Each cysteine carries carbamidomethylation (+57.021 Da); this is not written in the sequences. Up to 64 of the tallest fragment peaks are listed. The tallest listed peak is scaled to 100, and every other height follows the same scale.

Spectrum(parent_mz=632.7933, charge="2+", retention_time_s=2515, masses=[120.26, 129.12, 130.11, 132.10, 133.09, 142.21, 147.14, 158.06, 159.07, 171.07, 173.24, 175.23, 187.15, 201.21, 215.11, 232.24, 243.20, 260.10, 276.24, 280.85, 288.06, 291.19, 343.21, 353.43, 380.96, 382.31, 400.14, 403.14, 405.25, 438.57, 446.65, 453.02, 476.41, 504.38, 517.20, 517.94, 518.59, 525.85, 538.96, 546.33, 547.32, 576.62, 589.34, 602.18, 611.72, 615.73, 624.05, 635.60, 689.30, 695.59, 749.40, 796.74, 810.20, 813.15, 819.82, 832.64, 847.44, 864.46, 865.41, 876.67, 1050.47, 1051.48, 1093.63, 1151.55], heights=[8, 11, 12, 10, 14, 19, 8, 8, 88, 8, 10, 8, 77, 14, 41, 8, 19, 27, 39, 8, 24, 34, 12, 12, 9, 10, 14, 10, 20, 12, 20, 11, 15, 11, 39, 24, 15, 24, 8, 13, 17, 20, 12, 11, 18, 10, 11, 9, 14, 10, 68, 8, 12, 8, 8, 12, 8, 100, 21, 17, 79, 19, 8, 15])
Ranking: {"ITWDDSAAETR": 0.99}
Modified residues: none
Calculated monoisotopic mass: 1263.5731 Da
Bonds covered: 9 of 10
Measured neutral mass: 1263.572 Da
Order not fixed by the main ion series: D5-S6
Annotation:
- 175.23: y(1)
- 276.24: y(2)
- 405.25: y(3)
- 476.41: y(4)
- 547.32: y(5)
- 749.40: y(7)
- 864.46: y(8)
- 1050.47: y(9)
- 525.85: y(9)++
- 1151.55: y(10)
- 215.11: b(2)
- 847.44: y(8)-NH3
- 187.15: a(2)
- 624.05: precursor-H2O++
- 159.07: W immonium
- 865.41: y(8) isotope
- 1051.48: y(9) isotope

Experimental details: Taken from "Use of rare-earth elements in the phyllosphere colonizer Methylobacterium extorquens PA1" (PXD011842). Organism: Methylorubrum extorquens PA1. Recorded for this sample: strain: PA1; material: bacterial cells. Digestion protease: trypsin. Mass spectrometer Orbitrap Fusion, fragmentation HCD. Fragment masses are of low resolution, good to about 0.5 m/z.